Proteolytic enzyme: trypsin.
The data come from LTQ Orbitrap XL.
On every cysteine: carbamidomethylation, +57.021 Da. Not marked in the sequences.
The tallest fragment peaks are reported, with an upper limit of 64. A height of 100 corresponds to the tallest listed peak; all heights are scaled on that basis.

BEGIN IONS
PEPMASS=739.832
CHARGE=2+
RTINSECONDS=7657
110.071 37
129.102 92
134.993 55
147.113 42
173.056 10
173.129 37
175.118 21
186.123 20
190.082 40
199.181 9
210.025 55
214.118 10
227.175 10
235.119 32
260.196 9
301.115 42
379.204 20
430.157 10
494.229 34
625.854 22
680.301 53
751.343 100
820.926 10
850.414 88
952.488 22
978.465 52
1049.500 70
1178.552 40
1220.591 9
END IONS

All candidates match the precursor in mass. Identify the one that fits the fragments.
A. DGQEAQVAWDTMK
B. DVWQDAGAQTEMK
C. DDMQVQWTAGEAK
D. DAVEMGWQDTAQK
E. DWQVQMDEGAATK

Pick A, DGQEAQVAWDTMK.

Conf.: 0.99
Interpreted peaks:
129.10: y1-H2O
147.11: y1
173.06: b2
301.12: b3
379.20: y3
430.16: b4
494.23: y4
680.30: y5
751.34: y6
850.41: y7
978.47: y8
1049.50: y9
1178.55: y10